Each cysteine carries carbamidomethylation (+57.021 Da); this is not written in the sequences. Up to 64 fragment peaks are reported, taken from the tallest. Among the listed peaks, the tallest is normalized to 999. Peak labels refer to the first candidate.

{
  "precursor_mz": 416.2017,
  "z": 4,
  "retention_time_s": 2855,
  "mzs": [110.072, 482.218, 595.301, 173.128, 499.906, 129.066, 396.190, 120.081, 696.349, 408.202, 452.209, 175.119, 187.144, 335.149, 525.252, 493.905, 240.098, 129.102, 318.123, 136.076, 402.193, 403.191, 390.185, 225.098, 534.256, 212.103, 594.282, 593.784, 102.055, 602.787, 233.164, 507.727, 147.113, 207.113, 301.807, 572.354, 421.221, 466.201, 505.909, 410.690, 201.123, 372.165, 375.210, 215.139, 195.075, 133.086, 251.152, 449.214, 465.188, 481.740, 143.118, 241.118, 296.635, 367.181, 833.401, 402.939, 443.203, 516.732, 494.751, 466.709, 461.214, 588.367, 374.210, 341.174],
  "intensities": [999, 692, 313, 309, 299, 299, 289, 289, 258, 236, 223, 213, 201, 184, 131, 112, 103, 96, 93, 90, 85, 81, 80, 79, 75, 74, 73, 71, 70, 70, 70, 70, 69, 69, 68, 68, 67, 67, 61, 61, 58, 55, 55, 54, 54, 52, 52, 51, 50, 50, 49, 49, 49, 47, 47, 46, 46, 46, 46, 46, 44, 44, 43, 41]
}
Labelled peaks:
y1 +R: 175.119
y2 +C: 335.149
y3 +F: 482.218
y4 +L: 595.301
y5 +T: 696.349
y6 +H: 833.401
y9(2+) +HSF: 602.787
y9(3+): 402.193
y2-NH3: 318.123
y3-NH3: 465.188
y6-H2O(2+): 408.202
y7-H2O(2+): 481.740
y9-H2O(2+): 593.784
b2-H2O: 240.098
a1: 102.055
internal SL-CO: 173.128
internal TL-CO: 187.144
internal SL: 201.123
internal TL: 215.139
internal HS: 225.098
internal LH: 251.152
internal HSF: 372.165
imm(H): 110.072
imm(F): 120.081
y9-H2O(2+) M+1: 594.282
Candidates:
1. EQSLHSFHTLFCR (0.99)
Mods: only the fixed ones
Molecular formula: C73H108N22O21S
Theoretical neutral mass: 1660.7780 Da
Error: -0.2 ppm
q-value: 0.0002
Order not shown by the fragments: E1-L4, H5-F7

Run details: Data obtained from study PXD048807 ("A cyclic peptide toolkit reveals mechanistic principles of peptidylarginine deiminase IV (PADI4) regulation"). The sample analysed here came from Mus musculus. Experimental condition: strain: E14 mouse embryonic stem cells; material: cell lysate; genotype: stable expression of human PADI4; extract: cyclic peptide pull-down. Protein digestion was performed with trypsin. The peptide ions were fragmented by HCD; the mass spectrometer was Q Exactive.